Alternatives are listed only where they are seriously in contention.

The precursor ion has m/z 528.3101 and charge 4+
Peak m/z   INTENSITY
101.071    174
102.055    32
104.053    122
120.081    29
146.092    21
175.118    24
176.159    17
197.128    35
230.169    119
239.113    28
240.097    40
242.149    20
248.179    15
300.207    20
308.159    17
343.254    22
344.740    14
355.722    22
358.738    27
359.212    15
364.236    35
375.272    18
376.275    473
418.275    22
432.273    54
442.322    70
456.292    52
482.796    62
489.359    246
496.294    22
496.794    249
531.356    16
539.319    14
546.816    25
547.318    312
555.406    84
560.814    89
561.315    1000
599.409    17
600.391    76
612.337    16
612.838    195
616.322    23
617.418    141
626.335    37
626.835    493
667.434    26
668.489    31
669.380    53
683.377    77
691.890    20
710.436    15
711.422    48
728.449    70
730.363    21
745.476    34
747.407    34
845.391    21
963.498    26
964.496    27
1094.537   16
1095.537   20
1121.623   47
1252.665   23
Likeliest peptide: [TMT6plex]-EK[TMT6plex]FEEMIQQIK[TMT6plex]
Estimated confidence: very strong
Elemental formula: C87[13C]12H163N18[15N]3O26S
Theoretical neutral mass: 2109.2112 Da
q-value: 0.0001
Precursor neutral mass: 2109.211 Da
Assigned peaks: {"561.32": "b5++", "626.84": "b6++", "376.28": "y1+", "496.79": "b4++", "489.36": "y2+", "101.07": "immonium Q", "617.42": "y3+", "104.05": "immonium M", "230.17": "tag ion", "683.38": "b7++", "600.39": "y3-NH3+", "728.45": "y4-NH3+", "432.27": "b3++", "1121.62": "b5+", "745.48": "y4+", "747.41": "b8++", "102.06": "immonium E", "120.08": "immonium F", "358.74": "b2++", "1252.67": "b6+", "242.15": "int IQ", "599.41": "y3-H2O+", "359.21": "b1+"}

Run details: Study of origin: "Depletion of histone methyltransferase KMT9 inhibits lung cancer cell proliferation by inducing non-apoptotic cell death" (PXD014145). Organism(s): Homo sapiens. Experimental condition: strain: A549; material: cells; time: 3 days after transfection; medium: DMEM with 10% fetal calf serum; mixed conditions: siControl and siKMT9alpha knock-down, 4 replicates each. The protease used was trypsin. The measurements used Q Exactive as the mass spectrometer and HCD for fragmentation.